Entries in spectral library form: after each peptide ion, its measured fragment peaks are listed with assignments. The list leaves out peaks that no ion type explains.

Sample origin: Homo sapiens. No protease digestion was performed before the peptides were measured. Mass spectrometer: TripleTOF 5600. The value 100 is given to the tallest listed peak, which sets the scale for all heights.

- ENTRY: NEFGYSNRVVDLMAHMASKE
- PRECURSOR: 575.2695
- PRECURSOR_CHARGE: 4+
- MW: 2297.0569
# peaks
mz 102.056 intensity 13.7 [imm. E]
mz 110.073 intensity 39.5 [imm. H]
mz 120.082 intensity 36.9 [imm. F]
mz 136.075 intensity 11.5 [imm. Y]
mz 209.102 intensity 6.6 [y4-NH3++]
mz 216.099 intensity 68.9 [a2]
mz 244.096 intensity 38.0 [b2]
mz 276.152 intensity 6.6 [y2]
mz 340.144 intensity 17.4 [int. MAH]
mz 351.666 intensity 9.2 [y6++]
mz 391.160 intensity 16.1 [b3]
mz 434.227 intensity 8.2 [y4]
mz 565.270 intensity 19.2 [y5]
mz 685.654 intensity 25.1 [y18+++]
mz 702.317 intensity 14.5 [y6]
mz 773.375 intensity 14.4 [y7]
mz 904.409 intensity 8.2 [y8]
mz 1687.825 intensity 30.3 [y15]
mz 1850.906 intensity 16.5 [y16]
mz 1907.885 intensity 37.4 [y17]
mz 2054.992 intensity 100.0 [y18]
$$$$
How sure: secure

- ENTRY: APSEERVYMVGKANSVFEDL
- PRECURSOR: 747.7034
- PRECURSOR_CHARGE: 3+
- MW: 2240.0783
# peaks
mz 120.083 intensity 99.0 [imm. F]
mz 132.103 intensity 47.1 [y1]
mz 136.078 intensity 31.0 [imm. Y]
mz 141.103 intensity 25.0 [a2]
mz 169.098 intensity 22.7 [b2]
mz 247.130 intensity 100.0 [y2]
mz 502.227 intensity 10.4 [int. SEER]
mz 670.312 intensity 16.9 [b6]
mz 769.382 intensity 21.4 [b7]
mz 932.440 intensity 55.4 [b8]
mz 1035.497 intensity 14.6 [a9]
mz 1063.492 intensity 36.6 [b9]
mz 1162.560 intensity 39.3 [b10]
mz 1219.569 intensity 14.0 [b11]
mz 1347.683 intensity 12.4 [b12]
mz 1619.767 intensity 18.2 [b15]
mz 1718.852 intensity 22.9 [b16]
mz 2109.991 intensity 55.6 [b19]
$$$$
How sure: secure

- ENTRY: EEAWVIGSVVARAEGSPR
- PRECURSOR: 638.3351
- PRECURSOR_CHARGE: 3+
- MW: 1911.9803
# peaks
mz 159.092 intensity 36.4 [imm. W]
mz 175.122 intensity 5.8 [y1]
mz 231.096 intensity 20.2 [a2]
mz 241.080 intensity 8.7 [b2-H2O]
mz 255.149 intensity 10.4 [y2-NH3]
mz 259.092 intensity 15.5 [b2]
mz 312.114 intensity 11.1 [b3-H2O]
mz 330.134 intensity 15.0 [b3]
mz 416.227 intensity 16.5 [y4]
mz 498.199 intensity 17.8 [b4-H2O]
mz 516.211 intensity 11.0 [b4]
mz 597.260 intensity 9.6 [b5-H2O]
mz 616.301 intensity 8.3 [y6]
mz 826.418 intensity 6.1 [y8-NH3]
mz 843.456 intensity 4.5 [y8]
mz 925.481 intensity 11.9 [y9-NH3]
mz 1128.626 intensity 10.7 [y11]
mz 1168.620 intensity 7.0 [y12-NH3]
mz 1185.643 intensity 67.4 [y12]
mz 1281.672 intensity 4.5 [y13-NH3]
mz 1298.718 intensity 18.0 [y13]
mz 1397.780 intensity 100.0 [y14]
mz 1583.870 intensity 43.8 [y15]
mz 1654.911 intensity 28.7 [y16]
mz 1912.999 intensity 13.1 [p]
$$$$
How sure: secure